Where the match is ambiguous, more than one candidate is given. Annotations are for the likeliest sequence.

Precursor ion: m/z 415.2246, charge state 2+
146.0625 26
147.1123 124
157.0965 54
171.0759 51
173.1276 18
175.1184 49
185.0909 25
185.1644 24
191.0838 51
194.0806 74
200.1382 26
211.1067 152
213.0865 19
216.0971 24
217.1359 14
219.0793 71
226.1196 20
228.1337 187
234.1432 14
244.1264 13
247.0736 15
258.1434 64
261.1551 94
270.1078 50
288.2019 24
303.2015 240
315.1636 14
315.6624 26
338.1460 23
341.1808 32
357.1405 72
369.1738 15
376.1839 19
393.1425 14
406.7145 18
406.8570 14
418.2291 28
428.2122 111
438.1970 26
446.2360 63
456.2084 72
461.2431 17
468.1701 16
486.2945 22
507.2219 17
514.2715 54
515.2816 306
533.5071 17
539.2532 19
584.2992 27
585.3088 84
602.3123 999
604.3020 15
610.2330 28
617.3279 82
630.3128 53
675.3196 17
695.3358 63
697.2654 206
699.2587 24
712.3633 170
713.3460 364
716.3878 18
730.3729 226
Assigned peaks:
147.1123 → y1
157.0965 → int. GV
185.0909 → int. SP
200.1382 → a2
211.1067 → b2-NH3
213.0865 → int. PD
216.0971 → int. QS
228.1337 → b2
258.1434 → y5^2
270.1078 → int. PDG
303.2015 → y3
315.1636 → b3
357.1405 → int. SPDG
369.1738 → int. PDGV
406.7145 → precursor-NH3^2
418.2291 → y4
515.2816 → y5
584.2992 → y6-H2O
602.3123 → y6
712.3633 → y7-H2O
713.3460 → y7-NH3
730.3729 → y7
Suggested sequence: VQSPDGVK (confident)
Molecular formula: C35H60N10O13 | Precursor error: +0.6 ppm | Intensity explained: 65% | Bond coverage: 6 of 7 | Species: Homo sapiens | Neutral mass: 828.435 Da

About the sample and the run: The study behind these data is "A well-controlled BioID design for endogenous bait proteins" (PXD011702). The sample originates from Homo sapiens. The protease here was trypsin. The experiment used Q Exactive as its mass spectrometer. Fragments with a clear isotope pattern were recalculated as singly charged ions.